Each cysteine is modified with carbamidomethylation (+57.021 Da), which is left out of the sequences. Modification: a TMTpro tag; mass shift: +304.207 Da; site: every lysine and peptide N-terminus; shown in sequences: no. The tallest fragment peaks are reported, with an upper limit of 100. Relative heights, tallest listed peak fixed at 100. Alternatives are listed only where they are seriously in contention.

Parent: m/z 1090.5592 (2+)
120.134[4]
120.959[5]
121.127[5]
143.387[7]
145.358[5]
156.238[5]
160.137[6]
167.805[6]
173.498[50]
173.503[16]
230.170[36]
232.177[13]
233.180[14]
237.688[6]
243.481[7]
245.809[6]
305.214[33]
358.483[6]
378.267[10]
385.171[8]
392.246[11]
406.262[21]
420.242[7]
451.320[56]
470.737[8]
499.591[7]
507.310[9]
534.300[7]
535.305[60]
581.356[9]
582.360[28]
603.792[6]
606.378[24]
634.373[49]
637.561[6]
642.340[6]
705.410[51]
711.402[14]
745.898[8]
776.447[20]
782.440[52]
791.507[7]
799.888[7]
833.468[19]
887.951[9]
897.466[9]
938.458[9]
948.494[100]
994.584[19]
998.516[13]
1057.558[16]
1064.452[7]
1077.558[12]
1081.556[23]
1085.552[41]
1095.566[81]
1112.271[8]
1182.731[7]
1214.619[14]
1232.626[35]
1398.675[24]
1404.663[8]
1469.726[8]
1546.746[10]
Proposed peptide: TEVAAGDHPTDAEMK
Confidence: 0.99
Mods: only the fixed ones
Monoisotopic mass: 2179.1076 Da
Error: -1.7 ppm
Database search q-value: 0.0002
From protein: Peptidyl-prolyl cis-trans isomerase FKBP4 (Fkbp4, Q9QVC8)
Position in protein: 427-441
Organism: Rattus norvegicus
Neutral mass: 2179.104 Da
Order not shown by the fragments: none
Annotation:
| m/z | ion |
|---|---|
| 948.49 | b7+ |
| 1095.57 | y7+ |
| 535.31 | b2+ |
| 451.32 | y1+ |
| 782.44 | y4+ |
| 705.41 | b4+ |
| 634.37 | b3+ |
| 1085.55 | b8+ |
| 1232.63 | y8+ |
| 305.21 | tag ion |
| 582.36 | y2+ |
| 606.38 | a3+ |
| 1398.68 | b11+ |
| 1081.56 | precursor-H2O++ |
| 406.26 | b1+ |
| 776.45 | b5+ |
| 833.47 | b6+ |
| 1057.56 | a8+ |
| 1214.62 | y8-H2O+ |
| 711.40 | y3+ |
| 998.52 | y6+ |
| 1077.56 | y7-H2O+ |
| 378.27 | a1+ |
| 1546.75 | y12+ |
| 897.47 | y5+ |
| 507.31 | a2+ |
| 1404.66 | y10+ |
| 1469.73 | b12+ |
| 385.17 | int. PTDA |
| 799.89 | b13++ |

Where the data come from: organism=Rattus norvegicus. Sample conditions: material: whole brain. Peptides were generated by digestion with trypsin. Fragmentation was carried out by HCD, with Orbitrap Fusion as the instrument.